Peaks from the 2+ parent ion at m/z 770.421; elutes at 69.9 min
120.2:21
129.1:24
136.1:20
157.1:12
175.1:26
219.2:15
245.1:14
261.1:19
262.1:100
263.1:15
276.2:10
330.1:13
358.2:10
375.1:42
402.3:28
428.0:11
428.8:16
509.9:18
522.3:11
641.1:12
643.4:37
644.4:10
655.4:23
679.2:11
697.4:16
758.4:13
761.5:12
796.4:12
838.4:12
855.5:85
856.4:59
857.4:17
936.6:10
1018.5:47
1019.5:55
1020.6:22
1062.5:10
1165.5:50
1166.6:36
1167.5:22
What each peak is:
- y1, 175.1
- y5, 643.4
- y6, 758.4
- y7, 855.5
- y8, 1018.5
- y8++, 509.9
- y9, 1165.5
- b2, 262.1
- b3, 375.1
- b4, 522.3
- y1-H2O, 157.1
- y7-NH3, 838.4
- b2-NH3, 245.1
- b3-NH3, 358.2
- precursor-H2O++, 761.5
- imm Y, 136.1
- y5 isotope, 644.4
- y7 isotope, 856.4
- y9 isotope, 1166.6
Interpretation: FNIFYPDLINKR
Posterior probability: 99%
Mods: none | Formula: C74H110N18O18 | Theoretical neutral mass: 1538.8245 Da | Bond coverage: 7 of 11 | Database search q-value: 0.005 | From protein: Splicing factor Cactin (cactin.L, A0A1L8HW42) | Location: 709-720 | Species: Xenopus laevis | Observed mass: 1538.827 Da | Residues the ladder does not order: F1-N2, L8-K11

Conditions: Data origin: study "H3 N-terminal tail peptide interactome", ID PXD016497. Biological source: Xenopus laevis. Recorded for this sample: material: egg extract; extract: biotinylated H3.3 N-terminal tail peptide pull-down, streptavidin beads. Protease: trypsin. Mass spectrometer Orbitrap Fusion, fragmentation HCD. The fragment scans are low resolution (about ±0.5 m/z).